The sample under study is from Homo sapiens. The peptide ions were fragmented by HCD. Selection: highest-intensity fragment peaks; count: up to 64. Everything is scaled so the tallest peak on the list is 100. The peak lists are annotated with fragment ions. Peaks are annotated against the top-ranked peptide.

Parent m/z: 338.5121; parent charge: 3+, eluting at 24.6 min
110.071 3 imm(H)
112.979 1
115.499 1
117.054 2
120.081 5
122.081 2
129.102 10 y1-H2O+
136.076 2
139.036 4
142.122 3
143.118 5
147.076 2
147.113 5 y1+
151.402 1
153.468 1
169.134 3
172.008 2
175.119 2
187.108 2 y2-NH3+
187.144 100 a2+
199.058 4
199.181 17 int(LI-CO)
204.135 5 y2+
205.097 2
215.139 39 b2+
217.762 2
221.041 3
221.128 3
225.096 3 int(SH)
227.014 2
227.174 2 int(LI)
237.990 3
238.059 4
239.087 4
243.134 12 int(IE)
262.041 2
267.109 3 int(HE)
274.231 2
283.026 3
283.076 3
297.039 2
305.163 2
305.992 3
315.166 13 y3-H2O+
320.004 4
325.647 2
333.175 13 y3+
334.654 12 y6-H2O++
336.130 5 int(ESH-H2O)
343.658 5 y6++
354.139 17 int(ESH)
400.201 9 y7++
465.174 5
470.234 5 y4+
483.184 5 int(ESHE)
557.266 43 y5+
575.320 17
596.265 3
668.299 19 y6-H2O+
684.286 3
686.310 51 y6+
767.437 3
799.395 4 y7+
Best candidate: TLIESHEGK (0.99)
Modified residues: none
Calculated mass: 1012.5189 Da
Matched intensity: 77%
Source protein: Golgi reassembly-stacking protein 1 (GORASP1, Q9BQQ3)
Order taken from the database: T1-L2